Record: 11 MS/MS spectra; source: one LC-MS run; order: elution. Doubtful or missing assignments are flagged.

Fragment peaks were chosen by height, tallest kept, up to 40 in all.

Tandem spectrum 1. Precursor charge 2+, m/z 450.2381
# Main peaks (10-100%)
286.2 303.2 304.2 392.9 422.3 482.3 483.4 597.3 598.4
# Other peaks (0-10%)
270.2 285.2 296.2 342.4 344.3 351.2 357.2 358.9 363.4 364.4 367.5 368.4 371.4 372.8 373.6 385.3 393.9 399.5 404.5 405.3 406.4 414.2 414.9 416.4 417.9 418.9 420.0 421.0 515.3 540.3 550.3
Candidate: DLRPDQR
P(correct): 0.70
Next best: another sequence or form (confidence 0.30)
Annotation: {"303.2": "y2", "392.9": "y6²⁺", "597.3": "b5", "482.3": "b4", "598.4": "b5+i", "286.2": "y2-NH3", "483.4": "b4+i", "515.3": "y4", "285.2": "y2-H2O", "385.3": "b3", "357.2": "a3"}

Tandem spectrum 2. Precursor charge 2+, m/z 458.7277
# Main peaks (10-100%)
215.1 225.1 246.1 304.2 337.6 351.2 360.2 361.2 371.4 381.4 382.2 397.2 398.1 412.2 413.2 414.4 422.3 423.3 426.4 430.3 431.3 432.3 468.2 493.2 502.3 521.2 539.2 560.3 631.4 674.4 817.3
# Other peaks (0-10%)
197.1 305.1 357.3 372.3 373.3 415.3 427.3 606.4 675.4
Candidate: EIGDAANAR
P(correct): 0.95
Next best: none
Formula: C36H61N13O15
Monoisotopic mass: 915.4410 Da
Backbone bonds with an ion: 5 of 8
Species: Trypanosoma cruzi
Annotation: {"431.3": "y4", "397.2": "b4-H2O", "502.3": "y5", "360.2": "y3", "468.2": "b5-H2O", "674.4": "y7", "539.2": "b6-H2O", "432.3": "y4+i", "246.1": "y2", "225.1": "b2-H2O", "361.2": "y3+i", "398.1": "b4-H2O+i", "215.1": "a2", "675.4": "y7+i"}

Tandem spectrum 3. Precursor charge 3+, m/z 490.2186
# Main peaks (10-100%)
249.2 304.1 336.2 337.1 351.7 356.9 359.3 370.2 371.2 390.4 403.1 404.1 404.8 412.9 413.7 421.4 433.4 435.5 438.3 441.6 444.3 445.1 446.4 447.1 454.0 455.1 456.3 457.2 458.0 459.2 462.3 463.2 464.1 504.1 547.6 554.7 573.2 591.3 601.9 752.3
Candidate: unidentified

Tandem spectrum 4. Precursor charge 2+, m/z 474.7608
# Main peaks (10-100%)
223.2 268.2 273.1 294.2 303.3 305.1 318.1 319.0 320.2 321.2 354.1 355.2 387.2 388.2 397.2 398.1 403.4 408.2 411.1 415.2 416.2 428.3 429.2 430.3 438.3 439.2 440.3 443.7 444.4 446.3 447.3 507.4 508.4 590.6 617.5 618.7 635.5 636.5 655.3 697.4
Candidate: no peptide assigned

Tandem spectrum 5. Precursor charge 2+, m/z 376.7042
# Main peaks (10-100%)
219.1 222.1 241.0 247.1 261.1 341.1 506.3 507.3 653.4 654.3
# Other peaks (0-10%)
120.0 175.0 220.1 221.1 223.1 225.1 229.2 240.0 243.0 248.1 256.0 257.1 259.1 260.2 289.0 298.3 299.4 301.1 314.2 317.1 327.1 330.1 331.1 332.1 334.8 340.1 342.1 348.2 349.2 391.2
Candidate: no peptide assigned

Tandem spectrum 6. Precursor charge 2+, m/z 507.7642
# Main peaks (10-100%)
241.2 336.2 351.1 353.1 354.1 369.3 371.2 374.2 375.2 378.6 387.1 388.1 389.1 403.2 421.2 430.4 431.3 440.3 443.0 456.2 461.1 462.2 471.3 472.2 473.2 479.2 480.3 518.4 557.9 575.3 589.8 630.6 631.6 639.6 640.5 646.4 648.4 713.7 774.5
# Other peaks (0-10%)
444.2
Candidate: no reliable match

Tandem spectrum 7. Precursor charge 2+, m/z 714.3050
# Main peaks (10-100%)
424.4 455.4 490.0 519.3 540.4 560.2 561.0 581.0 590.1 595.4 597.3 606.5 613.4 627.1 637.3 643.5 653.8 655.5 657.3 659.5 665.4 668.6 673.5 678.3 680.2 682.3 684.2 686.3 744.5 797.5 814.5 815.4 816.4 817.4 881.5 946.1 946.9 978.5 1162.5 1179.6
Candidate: no confident match

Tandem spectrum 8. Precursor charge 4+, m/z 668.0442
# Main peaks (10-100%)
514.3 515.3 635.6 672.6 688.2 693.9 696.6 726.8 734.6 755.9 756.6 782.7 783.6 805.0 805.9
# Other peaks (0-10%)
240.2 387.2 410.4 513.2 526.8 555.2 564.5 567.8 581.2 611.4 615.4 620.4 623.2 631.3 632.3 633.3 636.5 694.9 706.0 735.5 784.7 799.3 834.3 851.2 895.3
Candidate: EKFSVSC[Carbamidomethyl]MHGDM[Oxidation]PQAERDEIMR
P(correct): 0.40
Next best: EKFSVSC[Carbamidomethyl]MHGDMPQAERDEIM[Oxidation]R (confidence 0.25); EKFSVSC[Carbamidomethyl]M[Oxidation]HGDMPQAERDEIMR (confidence 0.10); another sequence or form (confidence 0.25)
Same sequence; the site is what is uncertain.
Annotation, taking the likeliest candidate: {"805.0": "y20³⁺", "693.9": "y17³⁺", "755.9": "y19³⁺", "726.8": "y18³⁺", "696.6": "y11²⁺", "851.2": "y14²⁺", "240.2": "b2-H2O", "611.4": "y15³⁺", "410.4": "y6²⁺", "387.2": "b3-H2O", "567.8": "y14³⁺"}

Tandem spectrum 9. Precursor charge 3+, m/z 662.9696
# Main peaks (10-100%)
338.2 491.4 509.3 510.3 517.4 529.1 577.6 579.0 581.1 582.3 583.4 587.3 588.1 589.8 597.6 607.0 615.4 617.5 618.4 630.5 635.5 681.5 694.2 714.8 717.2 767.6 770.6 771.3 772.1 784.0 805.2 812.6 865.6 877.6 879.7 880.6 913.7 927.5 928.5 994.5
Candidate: no confident match

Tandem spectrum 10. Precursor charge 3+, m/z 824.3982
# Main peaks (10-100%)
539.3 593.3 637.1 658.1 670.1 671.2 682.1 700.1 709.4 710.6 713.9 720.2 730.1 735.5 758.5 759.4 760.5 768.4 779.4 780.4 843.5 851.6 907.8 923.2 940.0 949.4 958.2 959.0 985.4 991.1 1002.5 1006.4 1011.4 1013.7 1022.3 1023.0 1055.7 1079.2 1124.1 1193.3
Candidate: AEVNEPVTPSSASSLESDDQIAPK
P(correct): 0.60
Next best: another sequence or form (confidence 0.40)
Annotation: {"1022.3": "b20²⁺", "1013.7": "b20-H2O²⁺", "1079.2": "b21²⁺", "1002.5": "y9", "949.4": "b19-H2O²⁺", "539.3": "y5-NH3", "843.5": "b17²⁺", "735.5": "b15²⁺", "1006.4": "b10-H2O", "985.4": "y9-NH3"}

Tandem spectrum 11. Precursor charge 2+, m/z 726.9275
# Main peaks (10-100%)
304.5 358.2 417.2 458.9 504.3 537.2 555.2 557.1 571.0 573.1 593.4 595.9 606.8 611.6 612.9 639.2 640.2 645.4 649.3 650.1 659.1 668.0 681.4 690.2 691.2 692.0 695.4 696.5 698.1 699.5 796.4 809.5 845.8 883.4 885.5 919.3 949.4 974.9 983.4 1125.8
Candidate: unknown

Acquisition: The biological material was derived from Trypanosoma cruzi Dm28c. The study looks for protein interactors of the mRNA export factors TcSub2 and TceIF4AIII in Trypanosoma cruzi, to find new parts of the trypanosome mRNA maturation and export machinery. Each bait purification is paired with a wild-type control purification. Sample conditions: strain: Dm28c; treatment: pull-down bait TceIF4AIII. Proteins were subjected to digestion with trypsin. Which instrument? LTQ Orbitrap XL ETD. Fragments were measured at unit resolution, so match them within 0.5 m/z.